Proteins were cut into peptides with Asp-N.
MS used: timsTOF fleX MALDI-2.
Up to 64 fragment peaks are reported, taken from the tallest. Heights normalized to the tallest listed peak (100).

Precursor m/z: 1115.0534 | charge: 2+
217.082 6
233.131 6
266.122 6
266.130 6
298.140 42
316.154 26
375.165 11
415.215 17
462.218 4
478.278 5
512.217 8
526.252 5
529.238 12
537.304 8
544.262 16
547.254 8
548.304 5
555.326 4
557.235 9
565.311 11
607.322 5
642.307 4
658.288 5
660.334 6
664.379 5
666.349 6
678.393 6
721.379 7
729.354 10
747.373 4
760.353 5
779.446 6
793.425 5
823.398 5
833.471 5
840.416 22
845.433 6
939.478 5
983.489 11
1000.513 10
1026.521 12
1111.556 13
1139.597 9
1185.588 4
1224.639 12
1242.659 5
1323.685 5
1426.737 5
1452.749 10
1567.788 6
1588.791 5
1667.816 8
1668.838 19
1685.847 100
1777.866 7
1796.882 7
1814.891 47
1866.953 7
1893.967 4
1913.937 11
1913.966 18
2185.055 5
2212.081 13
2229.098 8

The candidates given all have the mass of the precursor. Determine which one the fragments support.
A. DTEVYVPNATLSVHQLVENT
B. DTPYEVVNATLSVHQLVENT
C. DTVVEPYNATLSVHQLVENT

The answer is DTVVEPYNATLSVHQLVENT, option C.

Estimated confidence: 99%
What each peak is: b_2 217.082, int HQ 266.122, b_3-H2O 298.140, b_3 316.154, int PYN 375.165, b_4 415.215, y_4 462.218, int VHQL 478.278, b_5-H2O 526.252, b_5 544.262, int PYNAT 547.254, int PYNATL 660.334, y_7-NH3 823.398, y_7 840.416, y_8 939.478, y_9 1026.521, y_10 1139.597, b_11-H2O 1185.588, y_14 1588.791, y_15-H2O 1667.816, y_15-NH3 1668.838, y_15 1685.847, y_16-H2O 1796.882, y_16 1814.891, b_17 1866.953, y_17 1913.966, p 2229.098